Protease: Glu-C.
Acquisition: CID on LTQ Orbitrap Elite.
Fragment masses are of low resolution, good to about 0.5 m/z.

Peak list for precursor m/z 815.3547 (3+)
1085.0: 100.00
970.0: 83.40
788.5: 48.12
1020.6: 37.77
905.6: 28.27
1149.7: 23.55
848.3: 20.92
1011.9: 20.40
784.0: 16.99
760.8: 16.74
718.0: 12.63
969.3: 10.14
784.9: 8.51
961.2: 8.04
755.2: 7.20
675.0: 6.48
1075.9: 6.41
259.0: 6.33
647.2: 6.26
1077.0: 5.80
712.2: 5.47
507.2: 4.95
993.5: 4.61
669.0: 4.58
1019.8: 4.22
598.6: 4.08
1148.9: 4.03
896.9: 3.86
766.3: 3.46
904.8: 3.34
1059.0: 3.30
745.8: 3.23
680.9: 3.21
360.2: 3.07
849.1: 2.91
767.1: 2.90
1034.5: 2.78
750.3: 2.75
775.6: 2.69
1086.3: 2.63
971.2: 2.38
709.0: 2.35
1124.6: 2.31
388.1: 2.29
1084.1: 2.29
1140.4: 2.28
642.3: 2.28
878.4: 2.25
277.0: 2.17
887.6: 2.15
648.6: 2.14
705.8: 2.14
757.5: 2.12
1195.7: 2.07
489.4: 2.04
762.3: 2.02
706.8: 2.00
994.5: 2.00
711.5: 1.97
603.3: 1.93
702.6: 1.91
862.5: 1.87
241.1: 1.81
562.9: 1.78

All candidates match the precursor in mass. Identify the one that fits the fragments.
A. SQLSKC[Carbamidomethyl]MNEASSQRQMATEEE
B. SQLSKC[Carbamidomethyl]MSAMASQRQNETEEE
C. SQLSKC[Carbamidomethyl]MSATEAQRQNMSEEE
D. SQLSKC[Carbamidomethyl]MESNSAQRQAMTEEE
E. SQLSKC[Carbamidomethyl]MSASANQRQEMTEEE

SQLSKC[Carbamidomethyl]MSAMASQRQNETEEE, labeled B. b and y ions matched to peaks: 10 for A, 20 for B, 7 for C, 8 for D and 11 for E.

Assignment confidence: secure, 99%
Explained peaks:
259.0 y2-H2O
277.0 y2
507.2 y4
705.8 b13++
750.3 y6
760.8 b20-NH3+++ or b20-H2O+++
784.0 b14++
848.3 b15++
878.4 y7
961.2 b17-NH3++
969.3 b17++
993.5 b9
994.5 b9 isotope
1034.5 y8
1124.6 b10
1195.7 b11